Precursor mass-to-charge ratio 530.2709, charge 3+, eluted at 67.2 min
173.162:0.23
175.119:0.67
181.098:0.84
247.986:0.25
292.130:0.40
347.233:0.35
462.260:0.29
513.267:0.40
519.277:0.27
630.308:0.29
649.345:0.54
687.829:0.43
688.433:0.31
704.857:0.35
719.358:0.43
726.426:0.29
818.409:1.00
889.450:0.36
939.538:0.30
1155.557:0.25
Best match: YQGTAENHLIDSIK, strong, 90%
PTMs: none
Monoisotopic mass: 1587.7893 Da
Matched intensity: 31%
Cleavages seen: 5 of 13
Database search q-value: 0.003
From protein: Ras-related protein Rab-7b (Rab7b, Q8VEA8)
Position in protein: 175-188
Organism: Mus musculus
Annotation: 292.130 -> b_2, 347.233 -> y_3, 462.260 -> y_4, 649.345 -> y_12^2, 688.433 -> y_6, 704.857 -> y_13-NH3^2, 939.538 -> y_8

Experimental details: Taxon: Mus musculus. Digested with trypsin. Spectra were acquired by HCD fragmentation; the instrument was Orbitrap Exploris 480.